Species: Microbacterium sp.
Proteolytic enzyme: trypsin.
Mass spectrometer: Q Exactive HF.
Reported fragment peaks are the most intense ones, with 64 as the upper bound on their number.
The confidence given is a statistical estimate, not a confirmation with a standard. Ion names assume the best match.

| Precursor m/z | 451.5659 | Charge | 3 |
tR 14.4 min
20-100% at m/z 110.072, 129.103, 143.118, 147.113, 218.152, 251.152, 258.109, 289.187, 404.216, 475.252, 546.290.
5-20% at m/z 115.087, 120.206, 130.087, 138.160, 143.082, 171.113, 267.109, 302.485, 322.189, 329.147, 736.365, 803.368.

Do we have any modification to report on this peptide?
No reportable modification.

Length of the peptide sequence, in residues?
The peptide has 14 residues.

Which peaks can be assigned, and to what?
147.113 -> y1, 218.152 -> y2, 289.187 -> y3, 404.216 -> y4, 475.252 -> y5, 546.290 -> y6, 171.113 -> b2, 736.365 -> b7, 129.103 -> y1-H2O, 130.087 -> y1-NH3, 143.118 -> a2, 115.087 -> int. AA-CO, 143.082 -> int. AA, 251.152 -> int. LH, 258.109 -> int. ADA, 267.109 -> int. HE, 322.189 -> int. ALH, 329.147 -> int. ADAA, 110.072 -> immonium H

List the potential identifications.
VALHEADAAADAAK [0.99]

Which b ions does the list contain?
b2 and b7.